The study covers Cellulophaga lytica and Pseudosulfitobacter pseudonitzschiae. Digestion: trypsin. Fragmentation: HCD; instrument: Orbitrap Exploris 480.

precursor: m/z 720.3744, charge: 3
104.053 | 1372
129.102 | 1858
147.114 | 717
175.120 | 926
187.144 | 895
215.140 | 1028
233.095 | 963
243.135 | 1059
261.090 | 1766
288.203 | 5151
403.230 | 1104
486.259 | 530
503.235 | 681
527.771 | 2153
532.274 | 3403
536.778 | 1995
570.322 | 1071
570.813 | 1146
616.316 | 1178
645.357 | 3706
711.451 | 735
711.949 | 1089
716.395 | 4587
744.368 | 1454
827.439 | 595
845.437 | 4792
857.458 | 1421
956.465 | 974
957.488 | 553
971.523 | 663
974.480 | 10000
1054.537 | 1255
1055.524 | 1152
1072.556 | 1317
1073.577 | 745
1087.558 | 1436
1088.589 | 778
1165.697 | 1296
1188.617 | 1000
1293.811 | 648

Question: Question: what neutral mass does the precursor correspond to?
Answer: A neutral mass of 2158.101 Da follows from (m/z − 1.00728) × 3.

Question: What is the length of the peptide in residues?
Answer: 18 residues long.

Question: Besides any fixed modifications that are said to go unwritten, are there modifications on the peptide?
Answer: None to report.

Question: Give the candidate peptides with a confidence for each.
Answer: MENKIQLNTIEEAIEDIR
Estimated probability: 99%

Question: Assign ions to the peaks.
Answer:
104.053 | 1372 imm(M)
129.102 | 1858 none
147.114 | 717 none
175.120 | 926 y1
187.144 | 895 TI-CO internal
215.140 | 1028 TI internal
233.095 | 963 a2
243.135 | 1059 IE internal
261.090 | 1766 b2
288.203 | 5151 y2
403.230 | 1104 y3
486.259 | 530 b8²⁺
503.235 | 681 b4
527.771 | 2153 b9-H2O²⁺
532.274 | 3403 y4
536.778 | 1995 b9²⁺
570.322 | 1071 none
570.813 | 1146 none
616.316 | 1178 b5
645.357 | 3706 y5
711.451 | 735 none
711.949 | 1089 none
716.395 | 4587 y6
744.368 | 1454 b6
827.439 | 595 none
845.437 | 4792 y7
857.458 | 1421 b7
956.465 | 974 y8-H2O
957.488 | 553 none
971.523 | 663 none
974.480 | 10000 y8
1054.537 | 1255 b9-H2O
1055.524 | 1152 b9-NH3
1072.556 | 1317 b9
1073.577 | 745 none
1087.558 | 1436 y9
1088.589 | 778 none
1165.697 | 1296 none
1188.617 | 1000 y10
1293.811 | 648 none

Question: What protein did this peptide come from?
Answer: 3,4-dihydroxy-2-butanone 4-phosphate synthase (ribB, F0RDB2, Cellulophaga lytica), residues 1 to 18.

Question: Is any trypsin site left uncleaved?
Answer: The enzyme failed to cut after K4, giving a count of 1.

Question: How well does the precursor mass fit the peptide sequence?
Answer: Computed m/z 720.3719, giving +3.4 ppm error.